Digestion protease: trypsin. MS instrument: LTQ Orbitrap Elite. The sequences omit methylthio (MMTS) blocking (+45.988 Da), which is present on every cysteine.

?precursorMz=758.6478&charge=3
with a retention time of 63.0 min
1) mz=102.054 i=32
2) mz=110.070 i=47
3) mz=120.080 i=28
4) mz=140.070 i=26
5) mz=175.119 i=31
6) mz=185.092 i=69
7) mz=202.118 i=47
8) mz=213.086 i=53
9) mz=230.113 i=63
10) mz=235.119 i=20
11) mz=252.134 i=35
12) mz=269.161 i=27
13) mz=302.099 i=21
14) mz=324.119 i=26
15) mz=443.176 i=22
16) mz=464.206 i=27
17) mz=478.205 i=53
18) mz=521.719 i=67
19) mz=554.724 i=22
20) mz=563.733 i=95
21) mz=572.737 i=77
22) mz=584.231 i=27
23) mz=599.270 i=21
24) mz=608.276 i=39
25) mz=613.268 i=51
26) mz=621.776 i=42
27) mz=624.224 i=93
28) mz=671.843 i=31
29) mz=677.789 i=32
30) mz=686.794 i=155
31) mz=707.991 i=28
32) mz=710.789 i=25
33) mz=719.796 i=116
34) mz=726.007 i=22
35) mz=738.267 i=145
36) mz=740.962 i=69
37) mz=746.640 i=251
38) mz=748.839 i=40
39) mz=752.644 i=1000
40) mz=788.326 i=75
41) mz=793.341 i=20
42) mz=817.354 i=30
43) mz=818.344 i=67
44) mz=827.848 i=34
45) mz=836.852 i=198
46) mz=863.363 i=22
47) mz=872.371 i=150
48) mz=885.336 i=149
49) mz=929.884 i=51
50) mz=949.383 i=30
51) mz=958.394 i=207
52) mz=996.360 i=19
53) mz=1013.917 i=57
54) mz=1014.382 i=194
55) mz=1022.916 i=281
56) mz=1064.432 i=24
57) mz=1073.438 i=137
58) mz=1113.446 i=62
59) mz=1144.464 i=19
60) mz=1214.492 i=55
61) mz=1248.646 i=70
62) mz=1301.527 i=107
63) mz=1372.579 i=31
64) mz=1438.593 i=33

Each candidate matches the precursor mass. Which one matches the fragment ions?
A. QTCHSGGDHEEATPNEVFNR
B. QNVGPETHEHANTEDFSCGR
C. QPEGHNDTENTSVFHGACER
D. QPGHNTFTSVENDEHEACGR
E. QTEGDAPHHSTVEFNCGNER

E
Matching b and y ions: 5 for A, 2 for B, 3 for C, 2 for D and 19 for E.

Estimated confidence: 0.99
Annotation: 102.05 imm(E); 110.07 imm(H); 120.08 imm(F); 175.12 y1; 202.12 a2; 213.09 b2-NH3; 230.11 b2; 235.12 int PH; 302.10 int EGD; 443.18 y7++; 478.21 b9-H2O++; 521.72 b10-H2O++; 572.74 b11-NH3++; 584.23 b6-H2O; 621.78 b12-H2O++; 624.22 y5; 686.79 b13-NH3++; 710.79 y12-H2O++; 719.80 y12++; 738.27 y6; 752.64 precursor-H2O+++; 788.33 y13++; 817.35 b15-NH3++; 818.34 b8-H2O; 827.85 y14-H2O++; 836.85 y14++; 863.36 y15-H2O++; 872.37 y15++; 885.34 y7; 929.88 y16++; 949.38 y17-H2O++; 958.39 y17++; 996.36 y8-H2O; 1013.92 y18-H2O++; 1014.38 y8; 1022.92 y18++; 1064.43 y19-H2O++; 1073.44 y19++; 1113.45 y9; 1144.46 b11-NH3; 1214.49 y10; 1301.53 y11; 1372.58 b13-NH3; 1438.59 y12